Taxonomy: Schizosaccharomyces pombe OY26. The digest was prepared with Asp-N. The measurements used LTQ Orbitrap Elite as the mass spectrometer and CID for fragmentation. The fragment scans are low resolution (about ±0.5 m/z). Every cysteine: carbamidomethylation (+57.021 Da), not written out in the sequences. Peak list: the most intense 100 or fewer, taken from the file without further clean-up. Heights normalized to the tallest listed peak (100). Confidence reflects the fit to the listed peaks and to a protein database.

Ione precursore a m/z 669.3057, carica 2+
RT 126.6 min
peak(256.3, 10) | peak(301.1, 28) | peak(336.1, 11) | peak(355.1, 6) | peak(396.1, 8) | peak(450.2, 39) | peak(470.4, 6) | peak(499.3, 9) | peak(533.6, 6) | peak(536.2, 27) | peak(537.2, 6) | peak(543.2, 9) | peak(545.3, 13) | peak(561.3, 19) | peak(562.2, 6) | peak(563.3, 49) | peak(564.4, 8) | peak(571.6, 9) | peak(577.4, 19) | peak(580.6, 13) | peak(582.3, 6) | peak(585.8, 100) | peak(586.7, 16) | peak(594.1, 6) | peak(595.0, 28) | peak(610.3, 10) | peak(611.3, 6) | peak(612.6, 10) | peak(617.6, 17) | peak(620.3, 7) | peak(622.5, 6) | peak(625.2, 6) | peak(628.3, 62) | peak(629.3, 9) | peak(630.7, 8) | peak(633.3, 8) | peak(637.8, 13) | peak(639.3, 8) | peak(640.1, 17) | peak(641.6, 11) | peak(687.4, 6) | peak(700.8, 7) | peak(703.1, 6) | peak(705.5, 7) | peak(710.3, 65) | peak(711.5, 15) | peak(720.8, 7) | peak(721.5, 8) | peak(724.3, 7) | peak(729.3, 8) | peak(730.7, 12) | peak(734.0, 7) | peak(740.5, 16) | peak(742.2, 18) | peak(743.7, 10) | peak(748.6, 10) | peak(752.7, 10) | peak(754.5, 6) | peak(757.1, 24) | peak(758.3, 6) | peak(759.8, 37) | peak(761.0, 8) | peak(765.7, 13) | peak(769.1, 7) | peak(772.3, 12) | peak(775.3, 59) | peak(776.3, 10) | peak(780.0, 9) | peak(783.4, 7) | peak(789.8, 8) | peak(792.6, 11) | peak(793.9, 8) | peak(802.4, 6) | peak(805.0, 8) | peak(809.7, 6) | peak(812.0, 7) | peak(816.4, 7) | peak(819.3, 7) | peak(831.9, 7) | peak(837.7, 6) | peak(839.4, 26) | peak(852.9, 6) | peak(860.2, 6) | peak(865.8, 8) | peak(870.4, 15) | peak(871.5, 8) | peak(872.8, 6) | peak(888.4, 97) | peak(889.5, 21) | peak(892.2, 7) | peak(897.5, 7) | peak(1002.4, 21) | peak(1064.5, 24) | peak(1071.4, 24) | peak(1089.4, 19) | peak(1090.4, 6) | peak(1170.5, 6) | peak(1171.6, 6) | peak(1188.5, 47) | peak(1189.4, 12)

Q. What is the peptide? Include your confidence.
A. DSAPQEFLNSVM
Estimated probability: 0.99

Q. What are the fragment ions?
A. 336.1 (y3), 450.2 (y4), 499.3 (b5), 545.3 (y5-H2O), 563.3 (y5), 564.4 (y5 M+1), 610.3 (b6-H2O), 628.3 (b6), 629.3 (b6 M+1), 710.3 (y6), 711.5 (y6 M+1), 775.3 (b7), 776.3 (b7 M+1), 839.4 (y7), 870.4 (b8-H2O), 871.5 (b8-H2O M+1), 888.4 (b8), 889.5 (b8 M+1), 1002.4 (b9), 1064.5 (y9), 1071.4 (b10-H2O), 1089.4 (b10), 1090.4 (b10 M+1), 1170.5 (b11-H2O), 1171.6 (b11-NH3), 1188.5 (b11), 1189.4 (b11 M+1)

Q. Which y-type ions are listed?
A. y3, y4, y5, y6, y7 and y9.